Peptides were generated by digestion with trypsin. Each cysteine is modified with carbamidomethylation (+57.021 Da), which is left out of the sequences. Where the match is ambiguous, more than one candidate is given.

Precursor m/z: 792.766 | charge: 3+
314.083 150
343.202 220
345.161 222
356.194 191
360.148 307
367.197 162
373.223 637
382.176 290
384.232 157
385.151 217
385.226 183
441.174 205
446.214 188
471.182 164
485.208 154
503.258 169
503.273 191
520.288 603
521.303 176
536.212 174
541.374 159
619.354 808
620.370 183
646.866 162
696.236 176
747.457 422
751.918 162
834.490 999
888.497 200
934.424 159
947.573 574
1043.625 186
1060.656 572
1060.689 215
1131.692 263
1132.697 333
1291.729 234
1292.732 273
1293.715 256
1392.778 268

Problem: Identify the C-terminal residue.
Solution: R (arginine).

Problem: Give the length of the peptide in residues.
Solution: A total of 22 residues.

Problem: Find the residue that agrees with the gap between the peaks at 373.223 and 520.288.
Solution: A difference of 147.065 is observed; it matches phenylalanine (F), residue mass 147.068.

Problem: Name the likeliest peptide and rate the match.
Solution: AALQISQSGQTCALLSKVFPTR (99%)

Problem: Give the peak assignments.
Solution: 345.161 int. CAL, 356.194 y3-NH3, 367.197 b4-NH3, 373.223 y3, 384.232 b4, 503.258 y4-NH3, 520.288 y4, 619.354 y5, 747.457 y6, 751.918 y13-H2O++, 834.490 y7, 947.573 y8, 1043.625 y9-NH3, 1060.656 y9, 1131.692 y10, 1132.697 y10 isotope, 1291.729 y11, 1292.732 y11 isotope, 1392.778 y12

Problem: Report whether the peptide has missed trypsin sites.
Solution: Missed cleavage count: 1; located after K17.

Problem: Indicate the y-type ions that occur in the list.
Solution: y3, y4, y5, y6, y7, y8, y9, y10, y11 and y12.

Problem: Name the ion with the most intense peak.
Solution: The peak at m/z 834.490 is assigned to y7, which represents the last 7 residues (SKVFPTR), charge 1+.